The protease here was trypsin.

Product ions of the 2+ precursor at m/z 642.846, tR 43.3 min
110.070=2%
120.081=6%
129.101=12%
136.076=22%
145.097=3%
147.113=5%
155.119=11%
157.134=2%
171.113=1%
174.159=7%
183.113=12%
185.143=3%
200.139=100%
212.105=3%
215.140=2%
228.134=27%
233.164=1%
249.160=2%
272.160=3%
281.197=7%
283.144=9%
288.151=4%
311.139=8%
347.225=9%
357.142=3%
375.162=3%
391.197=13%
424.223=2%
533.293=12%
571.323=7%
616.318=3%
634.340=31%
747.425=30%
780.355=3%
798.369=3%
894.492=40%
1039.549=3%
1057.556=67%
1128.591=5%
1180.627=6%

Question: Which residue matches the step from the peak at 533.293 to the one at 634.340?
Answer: Here the gap is 101.047, a match for threonine (T) with its residue mass of 101.048.

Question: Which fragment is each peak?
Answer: [(147.113, "y1"), (347.225, "y3"), (533.293, "y5"), (634.340, "y6"), (747.425, "y7"), (894.492, "y8"), (1057.556, "y9"), (228.134, "b2"), (391.197, "b3"), (129.101, "y1-H2O"), (1039.549, "y9-H2O"), (200.139, "a2"), (215.140, "int IT"), (272.160, "int ITG"), (283.144, "int YF-CO"), (311.139, "int YF"), (424.223, "int IYF"), (120.081, "imm F"), (136.076, "imm Y")]

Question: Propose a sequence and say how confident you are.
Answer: NIYFITGESIK, 0.99